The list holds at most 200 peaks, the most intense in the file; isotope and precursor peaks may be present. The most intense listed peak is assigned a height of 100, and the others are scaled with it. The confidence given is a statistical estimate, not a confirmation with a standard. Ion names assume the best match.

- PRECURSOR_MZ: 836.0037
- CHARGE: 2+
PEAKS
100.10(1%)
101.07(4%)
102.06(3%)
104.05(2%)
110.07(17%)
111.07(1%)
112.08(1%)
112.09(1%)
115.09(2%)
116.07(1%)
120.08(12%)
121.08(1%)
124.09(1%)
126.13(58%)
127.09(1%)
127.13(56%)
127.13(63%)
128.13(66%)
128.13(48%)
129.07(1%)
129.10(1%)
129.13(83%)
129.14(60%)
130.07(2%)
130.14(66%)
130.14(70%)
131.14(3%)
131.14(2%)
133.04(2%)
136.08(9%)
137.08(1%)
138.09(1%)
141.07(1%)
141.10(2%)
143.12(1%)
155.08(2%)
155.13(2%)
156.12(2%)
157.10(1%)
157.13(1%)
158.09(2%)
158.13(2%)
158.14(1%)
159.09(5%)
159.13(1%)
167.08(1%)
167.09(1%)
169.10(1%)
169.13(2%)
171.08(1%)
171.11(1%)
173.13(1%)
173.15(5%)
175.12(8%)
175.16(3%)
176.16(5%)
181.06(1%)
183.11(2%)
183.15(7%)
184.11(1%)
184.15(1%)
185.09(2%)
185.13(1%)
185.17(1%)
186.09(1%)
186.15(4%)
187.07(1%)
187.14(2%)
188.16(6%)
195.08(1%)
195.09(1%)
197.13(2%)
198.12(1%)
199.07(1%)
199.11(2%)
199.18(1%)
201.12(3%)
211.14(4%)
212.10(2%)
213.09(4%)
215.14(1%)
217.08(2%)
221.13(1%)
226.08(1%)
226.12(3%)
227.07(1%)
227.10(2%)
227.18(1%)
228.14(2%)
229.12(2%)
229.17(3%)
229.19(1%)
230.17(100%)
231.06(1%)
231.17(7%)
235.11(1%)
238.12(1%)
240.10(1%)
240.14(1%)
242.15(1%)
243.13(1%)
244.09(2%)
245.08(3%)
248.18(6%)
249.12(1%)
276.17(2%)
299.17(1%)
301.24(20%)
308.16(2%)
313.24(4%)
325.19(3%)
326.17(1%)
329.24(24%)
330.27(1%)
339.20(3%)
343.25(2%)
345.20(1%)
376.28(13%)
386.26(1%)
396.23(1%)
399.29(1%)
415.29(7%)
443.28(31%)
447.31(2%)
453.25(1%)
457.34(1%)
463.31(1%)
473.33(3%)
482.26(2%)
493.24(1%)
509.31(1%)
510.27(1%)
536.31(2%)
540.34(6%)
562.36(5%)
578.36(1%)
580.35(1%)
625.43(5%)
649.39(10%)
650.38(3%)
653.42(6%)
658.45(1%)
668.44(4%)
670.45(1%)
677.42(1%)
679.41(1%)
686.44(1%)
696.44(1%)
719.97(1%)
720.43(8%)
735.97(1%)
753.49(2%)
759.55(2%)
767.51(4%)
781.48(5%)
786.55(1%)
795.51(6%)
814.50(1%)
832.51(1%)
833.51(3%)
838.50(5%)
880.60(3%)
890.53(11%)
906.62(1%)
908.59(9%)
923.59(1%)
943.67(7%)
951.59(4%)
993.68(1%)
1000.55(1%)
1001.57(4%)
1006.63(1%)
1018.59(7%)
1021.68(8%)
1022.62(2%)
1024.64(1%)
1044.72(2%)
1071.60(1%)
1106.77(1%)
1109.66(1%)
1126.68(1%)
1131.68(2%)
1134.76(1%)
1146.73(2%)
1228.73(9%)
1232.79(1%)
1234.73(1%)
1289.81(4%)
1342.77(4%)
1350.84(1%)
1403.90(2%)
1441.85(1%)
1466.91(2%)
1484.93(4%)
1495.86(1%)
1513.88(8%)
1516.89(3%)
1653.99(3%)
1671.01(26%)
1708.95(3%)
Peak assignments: cleaved tag = 230.17 | reporter = 129.13 | reporter = 130.14 | reporter = 130.14 | reporter = 128.13 | reporter = 127.13 | reporter = 129.14 | reporter = 126.13 | reporter = 127.13 | reporter = 128.13 | b2 = 443.28 | parent = 1671.01 | b1 = 329.24 | a1 = 301.24 | y6 = 890.53 | y3 = 649.39 | y9 = 1228.73 | y4 = 720.43 | y7 = 1018.59 | cleaved tag M+1 = 231.17 | a2 = 415.29 | b4 = 653.42 | b3 = 540.34 | y2 = 562.36 | imm. W = 159.09 | b5 = 781.48 | a4 = 625.43 | b6 = 838.50 | y7-NH3 = 1001.57 | imm. Q = 101.07 | b7 = 951.59 | y10 = 1342.77 | reporter = 131.14 | NPI internal = 325.19 | y5 = 833.51 | PIQ internal = 339.20 | reporter = 131.14 | y8 = 1131.68 | b8 = 1022.62 | a5 = 753.49 | b10 = 1466.91 | IQG internal = 299.17 | b9 = 1109.66 | PIQG internal = 396.23 | a7 = 923.59 | NPIQ internal = 453.25 | GLA internal = 242.15 | PIQGL internal = 509.31 | PIQGLA internal = 580.35
Sequence: [TMT6plex]-VNPIQGLASK[TMT6plex]W - 99%
Mods: a TMT 6/10/11-plex tag on the N-terminus and a TMT 6/10/11-plex tag on K10; Chemical formula: C72[13C]8H129N17[15N]2O19; Mass error: +0.4 ppm; Bond coverage: 10 of 10; Taxon: Homo sapiens; Specificity: one end was not made by the enzyme

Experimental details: Species sampled: Homo sapiens. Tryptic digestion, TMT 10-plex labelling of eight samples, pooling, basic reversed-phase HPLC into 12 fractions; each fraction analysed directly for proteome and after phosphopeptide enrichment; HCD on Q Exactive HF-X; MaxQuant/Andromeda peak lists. Conditions of this sample: strain: iPSC line with NKX2-1 GFP and SFTPC tdTomato reporters; material: iPSC-derived alveolar epithelial type 2 cells; genotype: doxycycline-inducible KRAS G12D in AAVS1; extract: whole proteome; tmt mix: doxycycline vs vehicle. The protease used was trypsin. Acquisition instrument: Q Exactive HF-X. Charge deconvolution was applied to those fragments whose charge was readable.